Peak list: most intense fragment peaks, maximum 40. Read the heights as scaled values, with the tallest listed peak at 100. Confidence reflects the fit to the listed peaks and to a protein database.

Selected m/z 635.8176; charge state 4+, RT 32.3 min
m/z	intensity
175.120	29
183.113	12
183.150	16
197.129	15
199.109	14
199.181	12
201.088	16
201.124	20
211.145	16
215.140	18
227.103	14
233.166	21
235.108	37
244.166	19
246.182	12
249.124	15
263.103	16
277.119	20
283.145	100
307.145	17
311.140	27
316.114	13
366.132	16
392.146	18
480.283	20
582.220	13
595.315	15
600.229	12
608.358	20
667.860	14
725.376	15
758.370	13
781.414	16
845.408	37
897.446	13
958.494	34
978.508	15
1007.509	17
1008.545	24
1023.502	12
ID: AEDFELLC(cam)LDGTRQPVEEYKK (60%)
Measured neutral mass: 2539.241 Da
Marked peaks: 201.088 [b2+]; 725.376 [y12++]; 667.860 [y11++]; 316.114 [b3+]
Another precursor seems to contribute: YFLSYDYAVK (2+), giving 246.182 [y2+]; 311.140 [b2+]; 480.283 [y4+]; 758.370 [y6+]; 845.408 [y7+]; 958.494 [y8+]

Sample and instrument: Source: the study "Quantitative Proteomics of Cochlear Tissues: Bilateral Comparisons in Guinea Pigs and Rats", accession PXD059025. Species listed for the study: Rattus norvegicus and Cavia porcellus. Sample conditions: run type: fraction series; material: cochlea (whole tissue); health: healthy; extract: SDS-PAGE in-gel trypsin digest; fraction: gel slice 4. The peptides come from proteins digested with trypsin. MS/MS on Q Exactive, fragmentation by HCD.